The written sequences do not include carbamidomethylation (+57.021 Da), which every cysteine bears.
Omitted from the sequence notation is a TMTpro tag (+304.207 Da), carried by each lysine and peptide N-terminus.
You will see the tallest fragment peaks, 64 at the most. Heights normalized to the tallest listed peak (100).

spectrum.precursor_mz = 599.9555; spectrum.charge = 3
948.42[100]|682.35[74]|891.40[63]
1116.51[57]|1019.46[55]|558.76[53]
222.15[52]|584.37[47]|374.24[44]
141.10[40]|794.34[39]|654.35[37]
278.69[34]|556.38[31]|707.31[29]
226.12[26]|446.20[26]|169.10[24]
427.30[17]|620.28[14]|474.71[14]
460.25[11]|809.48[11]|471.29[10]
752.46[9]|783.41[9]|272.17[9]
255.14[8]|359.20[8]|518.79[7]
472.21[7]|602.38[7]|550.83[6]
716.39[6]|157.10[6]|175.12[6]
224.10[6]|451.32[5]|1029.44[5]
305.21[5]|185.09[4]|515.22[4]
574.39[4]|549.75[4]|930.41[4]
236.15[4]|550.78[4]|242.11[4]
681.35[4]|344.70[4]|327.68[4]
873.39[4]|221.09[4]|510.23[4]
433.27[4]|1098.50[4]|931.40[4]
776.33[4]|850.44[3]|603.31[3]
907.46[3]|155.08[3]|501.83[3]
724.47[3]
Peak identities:
ion	m/z
y1	175.12
y2	272.17
y3	359.20
y4	460.25
y5	620.28
y6	707.31
y7	794.34
y8	891.40
y8^2+	446.20
y9	948.42
y9^2+	474.71
y10	1019.46
y10^2+	510.23
y11	1116.51
y11^2+	558.76
b1	472.21
b3	682.35
b5	850.44
b6	907.46
y2-17	255.14
y7-18	776.33
y8-18	873.39
y9-18	930.41
y9-17	931.40
y11-18	1098.50
y11-18^2+	549.75
b2-98	471.29
b3-98	584.37
b5-98	752.46
b6-98	809.48
a3	654.35
int. PA-28	141.10
int. GP	155.08
int. PS-28	157.10
int. PA	169.10
int. PS	185.09
int. GPS-18	224.10
int. PAG	226.12
int. GPS	242.11
tag ion	305.21
Top candidate: S[Phospho]PLPAGPSSCTSPR
Estimated probability: 0.99
Calculated mass: 1796.8453 Da
Intensity explained: 76%
Bonds covered: 12 of 13
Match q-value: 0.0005
From protein: Isoform 2 of Synaptopodin (SYNPO, Q8N3V7-2)
Species: Homo sapiens
Measured neutral mass: 1796.845 Da
Residues whose order the peaks leave open: P2-L3

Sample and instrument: The material is from Homo sapiens. Sample details: run type: fraction series; extract: Fe-NTA phosphopeptide enrichment; fraction: 23. Peptides were generated by digestion with trypsin. Acquired on Orbitrap Ascend with HCD.